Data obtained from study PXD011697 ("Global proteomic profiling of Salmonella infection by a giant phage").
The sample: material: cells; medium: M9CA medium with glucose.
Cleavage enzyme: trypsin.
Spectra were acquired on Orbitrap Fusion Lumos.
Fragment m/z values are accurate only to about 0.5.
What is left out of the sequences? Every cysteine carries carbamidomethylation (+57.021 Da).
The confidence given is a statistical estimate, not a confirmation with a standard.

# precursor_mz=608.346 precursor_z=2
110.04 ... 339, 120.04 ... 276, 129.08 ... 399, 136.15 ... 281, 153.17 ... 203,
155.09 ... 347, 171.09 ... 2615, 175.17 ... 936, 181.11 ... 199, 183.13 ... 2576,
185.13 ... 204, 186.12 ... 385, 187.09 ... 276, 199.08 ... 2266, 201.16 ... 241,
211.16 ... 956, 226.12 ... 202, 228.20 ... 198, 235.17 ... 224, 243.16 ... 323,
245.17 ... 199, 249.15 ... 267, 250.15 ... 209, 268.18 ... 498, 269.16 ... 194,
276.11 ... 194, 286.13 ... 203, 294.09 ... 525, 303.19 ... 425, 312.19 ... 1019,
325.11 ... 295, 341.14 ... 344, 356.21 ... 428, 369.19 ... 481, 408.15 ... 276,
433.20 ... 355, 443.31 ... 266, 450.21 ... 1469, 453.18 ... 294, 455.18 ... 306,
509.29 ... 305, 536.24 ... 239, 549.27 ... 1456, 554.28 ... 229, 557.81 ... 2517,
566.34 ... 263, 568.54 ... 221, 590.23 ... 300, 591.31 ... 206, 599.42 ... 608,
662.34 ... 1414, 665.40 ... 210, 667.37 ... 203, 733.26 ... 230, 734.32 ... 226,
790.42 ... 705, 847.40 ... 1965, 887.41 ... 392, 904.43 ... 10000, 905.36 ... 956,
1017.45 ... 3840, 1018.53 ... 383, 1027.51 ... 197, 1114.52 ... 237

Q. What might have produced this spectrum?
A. TPIGGQLVFQR
Estimated probability: 0.99

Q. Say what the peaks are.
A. 175.17 [y1], 303.19 [y2], 450.21 [y3], 549.27 [y4], 662.34 [y5], 790.42 [y6], 847.40 [y7], 904.43 [y8], 1017.45 [y9], 509.29 [y9²⁺], 1114.52 [y10], 557.81 [y10²⁺], 199.08 [b2], 312.19 [b3], 369.19 [b4], 554.28 [b6], 667.37 [b7], 286.13 [y2-NH3], 433.20 [y3-NH3], 887.41 [y8-NH3], 181.11 [b2-H2O], 294.09 [b3-H2O], 408.15 [b5-H2O], 536.24 [b6-H2O], 171.09 [a2], 341.14 [a4], 599.42 [parent-H2O²⁺], 120.04 [immonium F], 905.36 [y8 M+1], 1018.53 [y9 M+1]

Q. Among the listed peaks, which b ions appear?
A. b2, b3, b4, b6 and b7.

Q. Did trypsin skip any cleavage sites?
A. Zero.

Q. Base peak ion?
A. For m/z 904.43, the assignment is y8: the last 8 residues (GGQLVFQR), charge 1+.

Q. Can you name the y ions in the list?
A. y1, y2, y3, y4, y5, y6, y7, y8, y9 and y10.